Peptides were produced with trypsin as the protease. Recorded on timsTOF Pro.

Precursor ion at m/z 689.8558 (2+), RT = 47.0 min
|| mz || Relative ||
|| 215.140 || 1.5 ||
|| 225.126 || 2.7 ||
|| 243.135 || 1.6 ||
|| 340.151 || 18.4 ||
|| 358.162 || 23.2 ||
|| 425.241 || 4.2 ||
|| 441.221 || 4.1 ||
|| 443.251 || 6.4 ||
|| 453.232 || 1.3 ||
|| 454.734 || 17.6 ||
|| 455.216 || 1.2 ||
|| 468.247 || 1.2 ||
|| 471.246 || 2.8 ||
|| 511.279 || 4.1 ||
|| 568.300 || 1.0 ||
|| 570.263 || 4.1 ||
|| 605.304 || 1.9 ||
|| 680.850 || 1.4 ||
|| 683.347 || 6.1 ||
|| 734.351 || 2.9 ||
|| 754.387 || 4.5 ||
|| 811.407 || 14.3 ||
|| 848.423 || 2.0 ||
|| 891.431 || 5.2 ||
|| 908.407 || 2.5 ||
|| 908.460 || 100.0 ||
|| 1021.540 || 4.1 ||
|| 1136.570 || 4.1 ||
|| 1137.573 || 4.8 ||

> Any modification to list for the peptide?
None.

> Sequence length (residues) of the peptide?
Residue count: 12.

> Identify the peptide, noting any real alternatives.
ELDIPGALEHER
Confidence in the match: 0.99
Competing matches: none in contention

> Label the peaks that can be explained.
| m/z | ion |
|---|---|
| 441.221 | y(3) |
| 570.263 | y(4) |
| 683.347 | y(5) |
| 754.387 | y(6) |
| 811.407 | y(7) |
| 908.460 | y(8) |
| 454.734 | y(8)++ |
| 1021.540 | y(9) |
| 511.279 | y(9)++ |
| 1136.570 | y(10) |
| 243.135 | b(2) |
| 358.162 | b(3) |
| 471.246 | b(4) |
| 568.300 | b(5) |
| 891.431 | y(8)-NH3 |
| 225.126 | b(2)-H2O |
| 340.151 | b(3)-H2O |
| 453.232 | b(4)-H2O |
| 215.140 | a(2) |
| 443.251 | a(4) |
| 680.850 | parent-H2O++ |
| 468.247 | internal PGALE |
| 605.304 | internal PGALEH |
| 1137.573 | y(10) 13C |

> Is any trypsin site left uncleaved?
No.

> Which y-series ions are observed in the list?
y3, y4, y5, y6, y7, y8, y9 and y10.

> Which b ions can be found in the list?
b2, b3, b4 and b5.